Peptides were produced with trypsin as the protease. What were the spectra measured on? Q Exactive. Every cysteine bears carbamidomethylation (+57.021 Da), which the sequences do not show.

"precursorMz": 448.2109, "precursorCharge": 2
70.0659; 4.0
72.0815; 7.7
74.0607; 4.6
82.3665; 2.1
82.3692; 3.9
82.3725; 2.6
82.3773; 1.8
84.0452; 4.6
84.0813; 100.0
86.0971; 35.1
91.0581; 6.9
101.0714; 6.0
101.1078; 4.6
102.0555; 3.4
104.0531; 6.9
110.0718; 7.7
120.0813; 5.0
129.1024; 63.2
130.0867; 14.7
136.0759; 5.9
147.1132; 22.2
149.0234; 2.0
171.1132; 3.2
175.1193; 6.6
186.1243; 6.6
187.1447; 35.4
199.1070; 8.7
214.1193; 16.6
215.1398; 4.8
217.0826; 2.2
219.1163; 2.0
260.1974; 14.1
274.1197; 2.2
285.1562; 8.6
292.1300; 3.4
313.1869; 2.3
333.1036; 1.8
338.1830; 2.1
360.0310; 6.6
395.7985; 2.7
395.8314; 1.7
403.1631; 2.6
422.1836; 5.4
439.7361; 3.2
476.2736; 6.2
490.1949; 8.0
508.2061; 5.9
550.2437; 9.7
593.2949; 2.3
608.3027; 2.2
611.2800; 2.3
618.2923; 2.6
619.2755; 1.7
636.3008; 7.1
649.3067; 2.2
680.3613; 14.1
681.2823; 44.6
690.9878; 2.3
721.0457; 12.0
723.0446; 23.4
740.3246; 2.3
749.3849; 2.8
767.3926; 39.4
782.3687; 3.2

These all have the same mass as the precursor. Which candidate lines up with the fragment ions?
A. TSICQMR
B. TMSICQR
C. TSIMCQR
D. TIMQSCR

D, peptide TIMQSCR. Series b and y, matched ions: 1 for A, 1 for B, 1 for C and 5 for D.

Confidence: fairly confident, 90%
Ion assignments:
* 681.2823 = y(5)
* 187.1447 = a(2)
* 86.0971 = imm(L/I)
* 550.2437 = y(4)
* 104.0531 = imm(M)
* 175.1193 = y(1)
* 101.0714 = imm(Q)
* 422.1836 = y(3)
* 215.1398 = b(2)
* 74.0607 = a(1)
* 84.0452 = imm(Q-NH3)